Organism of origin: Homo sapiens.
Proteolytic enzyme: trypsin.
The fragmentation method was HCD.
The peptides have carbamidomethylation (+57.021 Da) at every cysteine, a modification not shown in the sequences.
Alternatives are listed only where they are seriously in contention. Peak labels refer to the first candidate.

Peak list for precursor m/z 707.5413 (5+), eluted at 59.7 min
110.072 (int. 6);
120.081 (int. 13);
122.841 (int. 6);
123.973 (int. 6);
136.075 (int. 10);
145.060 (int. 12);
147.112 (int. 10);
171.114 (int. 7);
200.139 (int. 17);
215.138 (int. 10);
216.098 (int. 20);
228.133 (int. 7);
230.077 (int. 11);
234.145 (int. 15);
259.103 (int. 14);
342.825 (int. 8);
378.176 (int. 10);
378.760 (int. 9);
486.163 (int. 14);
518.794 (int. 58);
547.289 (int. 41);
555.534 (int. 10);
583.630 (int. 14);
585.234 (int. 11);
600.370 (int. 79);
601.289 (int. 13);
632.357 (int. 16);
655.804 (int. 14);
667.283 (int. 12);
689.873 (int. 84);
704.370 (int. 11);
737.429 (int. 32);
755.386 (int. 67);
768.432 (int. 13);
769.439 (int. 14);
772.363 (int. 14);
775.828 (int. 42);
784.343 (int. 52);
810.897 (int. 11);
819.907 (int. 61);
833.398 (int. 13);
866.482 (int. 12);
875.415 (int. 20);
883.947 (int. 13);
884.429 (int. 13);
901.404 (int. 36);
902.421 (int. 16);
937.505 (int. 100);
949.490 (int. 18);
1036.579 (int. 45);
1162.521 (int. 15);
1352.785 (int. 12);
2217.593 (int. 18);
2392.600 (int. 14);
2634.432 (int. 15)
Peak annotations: immonium H 110.07; immonium F 120.08; immonium Y 136.08; b2 145.06; y1 147.11; int. VA 171.11; int. NL-CO 200.14; y4-NH3++ 215.14; int. SQ 216.10; int. NL 228.13; int. DN 230.08; y2 234.15; b3 259.10; y10++ 518.79; y6 600.37; y12++ 632.36; b6 667.28; y13++ 689.87; y7 737.43; y14++ 755.39; b14-NH3++ 775.83; b14++ 784.34; y15-H2O++ 810.90; y15++ 819.91; y8 866.48; y16-NH3++ 875.42; y16++ 883.95; y9 937.51; y10 1036.58
Assignment: SGNFNFGAYHTLEEISQEMDNLVAEHPGLVSK [near certain]
Molecular formula: C155H233N41O52S
Calculated mass: 3532.6569 Da
Share of listed intensity explained: 69%
Protein match: Carboxypeptidase A2 (CPA2, P48052)
Residues: 115-146
Observed mass: 3532.670 Da
Order not fixed by the main ion series: S1-G2, F4-F6, G7-E14, I15-S16, N21-L22, P27-V30